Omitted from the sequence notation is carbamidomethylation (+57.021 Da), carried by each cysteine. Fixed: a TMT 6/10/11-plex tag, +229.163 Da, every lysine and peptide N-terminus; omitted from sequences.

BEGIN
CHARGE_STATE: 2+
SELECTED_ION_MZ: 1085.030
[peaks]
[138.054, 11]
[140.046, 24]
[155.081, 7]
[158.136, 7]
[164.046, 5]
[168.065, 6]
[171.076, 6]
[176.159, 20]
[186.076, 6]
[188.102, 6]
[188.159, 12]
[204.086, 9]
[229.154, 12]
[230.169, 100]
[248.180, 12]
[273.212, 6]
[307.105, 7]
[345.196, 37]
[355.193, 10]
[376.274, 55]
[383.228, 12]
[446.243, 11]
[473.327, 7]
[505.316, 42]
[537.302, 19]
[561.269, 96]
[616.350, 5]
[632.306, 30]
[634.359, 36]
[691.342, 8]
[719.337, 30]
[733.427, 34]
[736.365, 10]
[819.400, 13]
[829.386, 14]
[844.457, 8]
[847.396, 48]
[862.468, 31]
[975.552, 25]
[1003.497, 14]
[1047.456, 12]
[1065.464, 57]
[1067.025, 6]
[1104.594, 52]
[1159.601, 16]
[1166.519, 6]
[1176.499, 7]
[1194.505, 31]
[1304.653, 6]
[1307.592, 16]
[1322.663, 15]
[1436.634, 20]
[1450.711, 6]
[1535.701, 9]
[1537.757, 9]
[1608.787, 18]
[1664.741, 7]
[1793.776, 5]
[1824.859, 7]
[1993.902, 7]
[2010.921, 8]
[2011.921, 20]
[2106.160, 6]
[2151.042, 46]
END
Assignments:
- y1 +K, 376.274
- y2 +E, 505.316
- y3 +E, 634.359
- y4 +V, 733.427
- y5 +E, 862.468
- y6 +I, 975.552
- y7 +E, 1104.594
- y8 +W[Dioxidation], 1322.663
- y9 +Q, 1450.711
- y10 +S, 1537.757
- y11 +A, 1608.787
- y13 +TD, 1824.859
- b1 +D, 345.196
- b2 +T, 446.243
- b3 +D, 561.269
- b4 +A, 632.306
- b5 +S, 719.337
- b6 +Q, 847.396
- b7 +W[Dioxidation], 1065.464
- b8 +E, 1194.505
- b9 +I, 1307.592
- b10 +E, 1436.634
- b11 +V, 1535.701
- b12 +E, 1664.741
- b13 +E, 1793.776
- y3-H2O, 616.350
- y5-H2O, 844.457
- y8-H2O, 1304.653
- b6-H2O, 829.386
- b7-H2O, 1047.456
- b8-H2O, 1176.499
- a5, 691.342
- a6, 819.400
- a8, 1166.519
- tag ion, 230.169
Call: DTDASQW[Dioxidation]EIEVEEK 0.90
Molecular formula: C87[13C]8H147N19[15N]2O36; Calculated monoisotopic mass: 2168.0527 Da; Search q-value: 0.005; Source protein: Tropomyosin (NEMVEDRAFT_v1g109978, A7S9G3); Position in protein: 169-182; Precursor neutral mass: 2168.045 Da; Residues the ladder does not order: none

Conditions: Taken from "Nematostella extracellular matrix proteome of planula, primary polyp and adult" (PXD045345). The sample was taken from Nematostella vectensis. Sample conditions: material: decellularized mesoglea (extracellular matrix). Protein digestion was performed with trypsin. Note that the instrument was Q Exactive.